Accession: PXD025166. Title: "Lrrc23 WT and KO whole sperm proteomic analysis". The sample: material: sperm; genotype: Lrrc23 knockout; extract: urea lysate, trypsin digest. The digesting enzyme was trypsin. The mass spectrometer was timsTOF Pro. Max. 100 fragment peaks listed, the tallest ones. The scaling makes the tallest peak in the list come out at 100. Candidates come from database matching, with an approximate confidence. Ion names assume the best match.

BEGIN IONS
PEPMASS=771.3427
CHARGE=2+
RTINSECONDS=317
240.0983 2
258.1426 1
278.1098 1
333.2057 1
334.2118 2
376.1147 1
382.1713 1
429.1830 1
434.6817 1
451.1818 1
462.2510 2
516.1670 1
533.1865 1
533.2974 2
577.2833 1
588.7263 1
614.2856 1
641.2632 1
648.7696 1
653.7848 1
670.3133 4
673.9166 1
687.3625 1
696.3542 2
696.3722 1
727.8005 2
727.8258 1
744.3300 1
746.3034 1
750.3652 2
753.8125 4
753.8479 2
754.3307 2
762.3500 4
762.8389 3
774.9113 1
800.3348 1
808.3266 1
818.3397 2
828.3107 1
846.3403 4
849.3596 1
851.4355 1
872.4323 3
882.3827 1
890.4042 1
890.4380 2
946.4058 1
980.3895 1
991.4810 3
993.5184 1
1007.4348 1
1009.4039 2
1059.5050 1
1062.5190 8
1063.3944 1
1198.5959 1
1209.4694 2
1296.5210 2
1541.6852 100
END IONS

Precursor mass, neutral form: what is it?
In daltons, 1540.671, from (m/z − 1.00728) × 2.

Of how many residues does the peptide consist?
It contains 13 residues.

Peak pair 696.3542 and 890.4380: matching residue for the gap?
The residue matching the gap of 194.0838 is histidine (H) with carbamidomethylation, residue mass 194.0804.

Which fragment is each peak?
y4 at 462.2510, y5 +A at 533.2974, y6 +Y at 696.3542, y7 +H[Carbamidomethyl] at 890.4380, y8 +T at 991.4810, y9 +A at 1062.5190, y11++ +NY at 670.3133, y12++ +D at 727.8258, b7 at 846.3403, b8 +Y at 1009.4039, b10 +AE at 1209.4694, b11 +S at 1296.5210, b11++ at 648.7696, y7-H2O at 872.4323, b7-H2O at 828.3107, b9-NH3 at 1063.3944, a7 at 818.3397, parent-H2O++ at 762.3500, parent-NH3++ at 762.8389, parent at 1541.6852, int. YAES at 451.1818

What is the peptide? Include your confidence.
1) SDNYATH[Carbamidomethyl]YAESVK, 90%

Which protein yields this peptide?
Immmunoglobulin heavy chain variable region (U5JE43), residues 54 to 66; number of other genes with the same peptide: 2.